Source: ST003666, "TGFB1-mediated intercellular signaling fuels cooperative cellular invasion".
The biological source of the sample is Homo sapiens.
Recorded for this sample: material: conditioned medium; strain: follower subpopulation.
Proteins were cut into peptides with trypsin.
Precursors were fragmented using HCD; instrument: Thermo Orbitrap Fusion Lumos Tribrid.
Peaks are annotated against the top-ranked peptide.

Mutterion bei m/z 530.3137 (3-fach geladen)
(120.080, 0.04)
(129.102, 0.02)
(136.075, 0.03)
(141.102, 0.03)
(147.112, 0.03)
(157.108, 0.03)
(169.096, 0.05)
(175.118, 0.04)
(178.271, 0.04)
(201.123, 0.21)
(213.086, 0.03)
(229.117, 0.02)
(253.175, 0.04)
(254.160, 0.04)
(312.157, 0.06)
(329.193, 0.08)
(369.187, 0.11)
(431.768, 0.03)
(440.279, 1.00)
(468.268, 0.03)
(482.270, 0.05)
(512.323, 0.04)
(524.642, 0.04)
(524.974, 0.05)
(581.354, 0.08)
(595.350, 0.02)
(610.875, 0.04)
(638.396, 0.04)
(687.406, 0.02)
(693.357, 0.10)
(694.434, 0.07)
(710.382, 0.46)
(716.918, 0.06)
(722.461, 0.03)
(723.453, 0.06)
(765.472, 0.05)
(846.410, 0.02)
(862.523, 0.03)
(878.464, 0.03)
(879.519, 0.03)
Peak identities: 175.118 y1, 329.193 y3, 440.279 y8^2+, 610.875 y11^2+, 716.918 y13^2+, 254.160 b2, 369.187 b3, 482.270 b4, 595.350 b5, 710.382 b6, 878.464 b8, 157.108 y1-H2O, 468.268 y4-NH3, 581.354 y5-NH3, 694.434 y6-NH3, 765.472 y7-NH3, 862.523 y8-NH3, 431.768 y8-NH3^2+, 693.357 b6-NH3, 524.642 precursor-NH3^3+, 141.102 internal PA-CO, 169.096 internal PA, 201.123 internal DI-CO, 213.086 internal PD, 229.117 internal DI, 524.974 precursor-NH3^3+ 13C
Candidate: RPDIIDPAILRPGR
ID confidence: 70%
Lower-ranked matches: RPDLLDPALLRPGR, 10%; RPDILDPALLRPGR, 10%; RPDLIDPALLRPGR, 10%